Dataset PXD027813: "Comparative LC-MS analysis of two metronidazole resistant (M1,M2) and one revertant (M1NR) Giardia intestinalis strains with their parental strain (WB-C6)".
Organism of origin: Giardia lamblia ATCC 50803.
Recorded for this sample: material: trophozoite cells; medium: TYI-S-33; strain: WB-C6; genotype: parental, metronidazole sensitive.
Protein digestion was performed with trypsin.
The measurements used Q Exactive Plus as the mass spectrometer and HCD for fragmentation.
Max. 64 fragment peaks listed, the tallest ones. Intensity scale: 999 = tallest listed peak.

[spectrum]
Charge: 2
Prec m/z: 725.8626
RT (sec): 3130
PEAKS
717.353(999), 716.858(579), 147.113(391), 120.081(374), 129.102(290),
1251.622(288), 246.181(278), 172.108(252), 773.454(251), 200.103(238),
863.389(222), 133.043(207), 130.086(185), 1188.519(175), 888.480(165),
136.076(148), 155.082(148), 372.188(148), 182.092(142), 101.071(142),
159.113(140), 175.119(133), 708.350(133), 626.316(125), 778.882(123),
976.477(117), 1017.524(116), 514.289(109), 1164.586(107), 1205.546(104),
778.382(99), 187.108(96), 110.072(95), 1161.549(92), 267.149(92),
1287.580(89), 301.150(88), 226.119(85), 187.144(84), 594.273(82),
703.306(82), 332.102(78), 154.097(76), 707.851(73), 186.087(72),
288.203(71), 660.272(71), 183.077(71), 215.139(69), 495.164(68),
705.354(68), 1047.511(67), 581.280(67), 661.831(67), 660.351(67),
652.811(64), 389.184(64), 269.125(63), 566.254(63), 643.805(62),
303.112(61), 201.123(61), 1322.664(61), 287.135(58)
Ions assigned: 147.113 y1, 246.181 y2, 773.454 y6, 888.480 y7, 1017.524 y8, 1164.586 y9, 1251.622 y10, 626.316 y10(2+), 1322.664 y11, 661.831 y11(2+), 200.103 b2, 287.135 b3, 1205.546 b10, 652.811 b11(2+), 129.102 y1-H2O, 130.086 y1-NH3, 182.092 b2-H2O, 183.077 b2-NH3, 269.125 b3-H2O, 1188.519 b10-NH3, 594.273 b10-H2O(2+), 1287.580 b11-NH3, 643.805 b11-H2O(2+), 101.071 a1, 172.108 a2, 716.858 precursor-H2O(2+), 717.353 precursor-NH3(2+), 120.081 imm(F)
Candidate sequences:
#1 QASFEDIREEVK, near certain
Molecular formula: C62H99N17O23; Error: +0.5 ppm; Matched intensity: 62%; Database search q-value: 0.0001